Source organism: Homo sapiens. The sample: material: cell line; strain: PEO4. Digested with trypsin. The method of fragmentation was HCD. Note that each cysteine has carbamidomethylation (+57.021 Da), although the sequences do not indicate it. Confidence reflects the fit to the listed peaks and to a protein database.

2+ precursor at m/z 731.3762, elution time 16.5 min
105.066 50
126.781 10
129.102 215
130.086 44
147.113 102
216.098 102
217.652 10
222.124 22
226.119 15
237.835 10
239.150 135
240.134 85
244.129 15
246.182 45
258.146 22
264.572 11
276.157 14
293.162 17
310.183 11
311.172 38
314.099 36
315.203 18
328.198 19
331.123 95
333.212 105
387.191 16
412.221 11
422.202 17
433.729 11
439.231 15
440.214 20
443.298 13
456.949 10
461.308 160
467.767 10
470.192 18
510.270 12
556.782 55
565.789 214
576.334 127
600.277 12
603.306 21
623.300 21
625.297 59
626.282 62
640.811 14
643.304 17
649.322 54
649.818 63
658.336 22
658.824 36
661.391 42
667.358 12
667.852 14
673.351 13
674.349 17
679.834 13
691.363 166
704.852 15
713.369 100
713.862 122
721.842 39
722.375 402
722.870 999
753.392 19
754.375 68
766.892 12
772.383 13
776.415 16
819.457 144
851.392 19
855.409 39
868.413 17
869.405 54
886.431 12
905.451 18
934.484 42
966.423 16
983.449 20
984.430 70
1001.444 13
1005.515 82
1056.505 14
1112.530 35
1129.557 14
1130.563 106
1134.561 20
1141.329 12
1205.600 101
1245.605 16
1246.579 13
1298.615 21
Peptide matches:
- QKAEADKN(+0.98)DKSVK, 0.99
PTMs: deamidation on N8; Precursor neutral mass: 1460.738 Da; Order not shown by the fragments: none
Fragment annotation: y1-H2O at 129.102; y1-NH3 at 130.086; y1 at 147.113; b2-H2O at 239.150; b2-NH3 at 240.134; internal DK at 244.129; y2 at 246.182; b3-H2O at 310.183; b3-NH3 at 311.172; y3-H2O at 315.203; b3 at 328.198; y3 at 333.212; b4-H2O at 439.231; b4-NH3 at 440.214; y4-H2O at 443.298; y4 at 461.308; b5-H2O at 510.270; y5 at 576.334; b11-NH3 2+ at 600.277; y11 2+ at 603.306; b6-H2O at 625.297; b6-NH3 at 626.282; b6 at 643.304; b12-H2O 2+ at 649.322; b12-NH3 2+ at 649.818; b12 2+ at 658.336; y12 2+ at 667.358; y6-H2O at 673.351; y6 at 691.363; prec-H2O 2+ at 722.375; prec-NH3 2+ at 722.870; b7-H2O at 753.392; b7-NH3 at 754.375; y7 at 819.457; b8-H2O at 868.413; b8-NH3 at 869.405; b8 at 886.431; y8 at 934.484; b9-H2O at 983.449; b9-NH3 at 984.430; b9 at 1001.444; y9 at 1005.515; b10-NH3 at 1112.530; b10 at 1129.557; y10 at 1134.561; y11 at 1205.600; b12-NH3 at 1298.615